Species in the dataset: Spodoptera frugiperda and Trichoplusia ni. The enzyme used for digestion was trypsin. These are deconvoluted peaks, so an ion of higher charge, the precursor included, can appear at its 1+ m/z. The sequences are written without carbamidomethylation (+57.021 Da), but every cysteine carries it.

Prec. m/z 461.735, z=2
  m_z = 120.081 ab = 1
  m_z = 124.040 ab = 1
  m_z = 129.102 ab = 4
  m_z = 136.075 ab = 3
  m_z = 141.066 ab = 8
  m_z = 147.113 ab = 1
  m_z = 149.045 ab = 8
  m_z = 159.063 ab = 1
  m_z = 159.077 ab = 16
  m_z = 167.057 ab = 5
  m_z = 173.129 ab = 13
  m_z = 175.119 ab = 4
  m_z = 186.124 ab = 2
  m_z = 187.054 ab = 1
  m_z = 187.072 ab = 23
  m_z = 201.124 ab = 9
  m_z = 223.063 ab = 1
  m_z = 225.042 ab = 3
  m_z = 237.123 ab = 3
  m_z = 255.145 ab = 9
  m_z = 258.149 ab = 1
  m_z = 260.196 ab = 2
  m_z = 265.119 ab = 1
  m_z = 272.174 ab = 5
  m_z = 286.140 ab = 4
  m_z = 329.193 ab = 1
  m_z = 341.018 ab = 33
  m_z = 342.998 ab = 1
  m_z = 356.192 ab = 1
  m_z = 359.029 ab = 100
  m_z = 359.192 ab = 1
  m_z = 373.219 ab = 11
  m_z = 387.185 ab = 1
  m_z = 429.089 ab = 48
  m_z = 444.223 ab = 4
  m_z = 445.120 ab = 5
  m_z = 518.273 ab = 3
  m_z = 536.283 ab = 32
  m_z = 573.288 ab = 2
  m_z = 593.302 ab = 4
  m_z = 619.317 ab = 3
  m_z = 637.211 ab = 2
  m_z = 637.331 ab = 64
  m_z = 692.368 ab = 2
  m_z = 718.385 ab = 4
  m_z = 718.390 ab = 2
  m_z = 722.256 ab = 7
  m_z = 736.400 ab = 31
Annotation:
y1 175.12
y2 272.17
y3 373.22
y4 536.28
y5 637.33
y6 736.40
b2 187.07
b3 286.14
b4 387.19
y2-NH3 255.15
y3-NH3 356.19
y4-H2O 518.27
y5-H2O 619.32
y6-H2O 718.39
a2 159.08
a4 359.19
VT-CO internal 173.13
VT internal 201.12
TY-CO internal 237.12
TY internal 265.12
immonium Y 136.08
Possible sequences:
1. GEVTYTPR (near certain, 99%)
Intensity explained: 49% | Backbone bonds with an ion: 6 of 7 | Order taken from the database: G1-E2